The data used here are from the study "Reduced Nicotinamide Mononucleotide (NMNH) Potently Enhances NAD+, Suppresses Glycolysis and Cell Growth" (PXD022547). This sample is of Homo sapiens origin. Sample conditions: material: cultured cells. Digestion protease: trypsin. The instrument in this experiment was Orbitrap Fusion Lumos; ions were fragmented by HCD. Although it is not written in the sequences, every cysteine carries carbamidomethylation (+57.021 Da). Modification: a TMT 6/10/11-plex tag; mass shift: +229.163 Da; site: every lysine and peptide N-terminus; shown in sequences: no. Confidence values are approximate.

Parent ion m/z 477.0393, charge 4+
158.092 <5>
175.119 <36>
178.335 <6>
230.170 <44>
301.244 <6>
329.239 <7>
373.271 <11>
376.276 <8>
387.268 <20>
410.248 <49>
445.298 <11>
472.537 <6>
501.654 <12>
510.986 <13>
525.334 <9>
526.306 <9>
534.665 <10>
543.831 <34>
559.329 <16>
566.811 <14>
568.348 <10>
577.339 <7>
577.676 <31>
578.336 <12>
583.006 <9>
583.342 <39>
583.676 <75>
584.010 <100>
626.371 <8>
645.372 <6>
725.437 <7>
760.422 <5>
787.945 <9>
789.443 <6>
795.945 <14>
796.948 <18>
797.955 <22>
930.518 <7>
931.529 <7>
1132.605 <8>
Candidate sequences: {"VSKPTDSKAER": "firm, 99%"}
Elemental formula: C74[13C]12H148N19[15N]3O25
Share of listed intensity explained: 43%
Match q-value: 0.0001
From protein: Aspartate--tRNA ligase, mitochondrial (DARS2, Q6PI48)
Location: 633-643
Measured neutral mass: 1904.128 Da
Order taken from the database: S2-K3, P4-D6, S7-K8
Matched peaks: y1-NH3 at 158.092; y1 at 175.119; whole tag at 230.170; a1 at 301.244; b1 at 329.239; b3²⁺ at 387.268; y5²⁺ at 410.248; precursor-H2O⁴⁺ at 472.537; b8³⁺ at 510.986; y10³⁺ at 526.306; b9³⁺ at 534.665; b6²⁺ at 543.831; y8²⁺ at 566.811; b10³⁺ at 577.676; b7-H2O²⁺ at 578.336; SKAE internal at 645.372; y8 at 1132.605